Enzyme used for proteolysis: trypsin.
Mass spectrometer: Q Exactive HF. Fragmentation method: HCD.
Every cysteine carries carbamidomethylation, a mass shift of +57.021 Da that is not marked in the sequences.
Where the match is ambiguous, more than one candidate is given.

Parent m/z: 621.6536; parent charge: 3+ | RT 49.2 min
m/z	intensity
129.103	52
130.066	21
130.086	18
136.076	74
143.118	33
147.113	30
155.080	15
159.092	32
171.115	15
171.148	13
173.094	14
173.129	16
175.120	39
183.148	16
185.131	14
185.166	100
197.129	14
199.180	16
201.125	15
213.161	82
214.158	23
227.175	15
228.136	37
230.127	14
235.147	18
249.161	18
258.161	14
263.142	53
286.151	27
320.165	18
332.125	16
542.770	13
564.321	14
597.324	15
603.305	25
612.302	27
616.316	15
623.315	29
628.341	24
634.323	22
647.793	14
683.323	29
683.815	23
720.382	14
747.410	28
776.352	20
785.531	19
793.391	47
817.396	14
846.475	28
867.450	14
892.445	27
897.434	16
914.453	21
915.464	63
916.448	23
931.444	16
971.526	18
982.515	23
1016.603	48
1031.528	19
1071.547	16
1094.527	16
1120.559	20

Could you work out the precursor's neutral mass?
1861.939 Da, from (m/z − 1.00728) × 3.

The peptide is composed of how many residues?
It contains 15 residues.

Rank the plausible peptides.
VLVWAAEYSHWM[+15.9949]NIK
Confidence: 0.99

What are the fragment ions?
y1 (147.113), y7 (931.444), y8 (1094.527), y10^2+ (647.793), y11^2+ (683.323), y12^2+ (776.352), b2 (213.161), y1-H2O (129.103), y1-NH3 (130.086), y7-CH4SO (867.450), a2 (185.166), imm Y (136.076), imm W (159.092)

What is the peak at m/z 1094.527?
The peak at m/z 1094.527 comes from y8, that is, the last 8 residues (YSHWMNIK), charge 1+.